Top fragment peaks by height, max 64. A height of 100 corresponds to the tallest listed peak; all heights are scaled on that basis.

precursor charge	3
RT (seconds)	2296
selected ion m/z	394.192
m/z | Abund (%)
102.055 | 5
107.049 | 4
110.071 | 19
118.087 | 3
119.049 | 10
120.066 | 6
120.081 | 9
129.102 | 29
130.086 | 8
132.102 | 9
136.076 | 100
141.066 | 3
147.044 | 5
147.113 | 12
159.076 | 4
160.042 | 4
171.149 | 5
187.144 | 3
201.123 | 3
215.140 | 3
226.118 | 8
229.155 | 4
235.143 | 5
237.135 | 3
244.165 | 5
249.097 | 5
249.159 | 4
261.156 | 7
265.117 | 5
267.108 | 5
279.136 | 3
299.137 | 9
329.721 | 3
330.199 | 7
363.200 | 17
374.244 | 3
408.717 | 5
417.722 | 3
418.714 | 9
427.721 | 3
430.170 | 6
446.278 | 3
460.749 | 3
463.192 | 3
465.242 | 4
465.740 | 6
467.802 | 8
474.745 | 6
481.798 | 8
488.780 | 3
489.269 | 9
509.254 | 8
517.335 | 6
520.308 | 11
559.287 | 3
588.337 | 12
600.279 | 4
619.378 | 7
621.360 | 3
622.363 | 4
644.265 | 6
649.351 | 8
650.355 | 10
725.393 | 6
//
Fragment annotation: 147.113 [y1 +K] | 261.156 [y2 +N] | 374.244 [y3 +I] | 489.269 [y4 +D] | 588.337 [y5 +V] | 725.393 [y6 +H] | 363.200 [y6++] | 427.721 [y7++ +E] | 509.254 [y8++ +Y] | 129.102 [y1-H2O] | 130.086 [y1-NH3] | 418.714 [y7-H2O++] | 299.137 [a2] | 237.135 [int(HV)] | 249.097 [int(EH-H2O)] | 267.108 [int(EH)] | 430.170 [int(YEH)] | 465.242 [int(HVDI)] | 102.055 [imm(E)] | 110.071 [imm(H)] | 136.076 [imm(Y)]
Proposed peptide: YYEHVDINK
Conf.: 99%
Calculated mass: 1179.5560 Da; Explained intensity: 56%; Bond coverage: 8 of 8; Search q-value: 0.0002; Source protein: AP-4 complex subunit sigma-1 (AP4S1, Q9Y587); Position in protein: 19-27; Protein's organism: Homo sapiens; Residues the ladder does not order: none

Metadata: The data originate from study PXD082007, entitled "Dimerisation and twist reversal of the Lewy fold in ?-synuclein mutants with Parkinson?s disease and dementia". Source organism: Homo sapiens. Sample details: material: brain; extract: sarkosyl-insoluble fraction; method: label-free LC-MS/MS, Q Exactive Plus. The protease here was trypsin. Acquired with HCD fragmentation.